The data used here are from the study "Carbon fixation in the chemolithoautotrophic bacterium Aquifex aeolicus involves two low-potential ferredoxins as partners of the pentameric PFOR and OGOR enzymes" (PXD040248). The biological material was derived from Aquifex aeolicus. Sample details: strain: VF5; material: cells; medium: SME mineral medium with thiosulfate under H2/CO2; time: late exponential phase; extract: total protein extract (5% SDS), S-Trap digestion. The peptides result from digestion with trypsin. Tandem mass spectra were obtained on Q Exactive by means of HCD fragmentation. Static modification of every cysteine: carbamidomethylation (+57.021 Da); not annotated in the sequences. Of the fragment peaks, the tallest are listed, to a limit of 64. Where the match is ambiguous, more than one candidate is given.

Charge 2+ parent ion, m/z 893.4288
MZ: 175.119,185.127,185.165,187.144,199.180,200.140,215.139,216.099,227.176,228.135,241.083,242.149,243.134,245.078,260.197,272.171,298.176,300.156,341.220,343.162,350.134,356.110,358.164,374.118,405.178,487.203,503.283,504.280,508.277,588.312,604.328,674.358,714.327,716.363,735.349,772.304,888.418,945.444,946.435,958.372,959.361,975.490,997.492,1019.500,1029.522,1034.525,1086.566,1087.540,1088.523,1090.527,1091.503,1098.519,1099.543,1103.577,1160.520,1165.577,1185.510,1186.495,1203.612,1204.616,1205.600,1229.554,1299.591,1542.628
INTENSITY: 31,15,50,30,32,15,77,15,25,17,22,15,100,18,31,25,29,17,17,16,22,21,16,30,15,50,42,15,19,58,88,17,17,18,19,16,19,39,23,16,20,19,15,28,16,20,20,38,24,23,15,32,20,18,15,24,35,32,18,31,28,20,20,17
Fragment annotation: 175.12 = y1, 735.35 = y6, 997.49 = y8, 1098.52 = y9, 1229.55 = y10, 227.18 = b2, 341.22 = b3, 1034.53 = y9-CH4SO, 714.33 = y12-H2O++, 1542.63 = y13-NH3, 199.18 = a2
Best hit: LINDTMTYVDQLGM(ox)R, 0.90
Molecular formula: C75H124N20O26S2
Calculated mass: 1784.8437 Da
Mass error: -0.4 ppm
Backbone bonds with an ion: 7 of 14
Observed mass: 1784.843 Da
Order not fixed by the main ion series: D4-T5, Y8-V9, D10-M14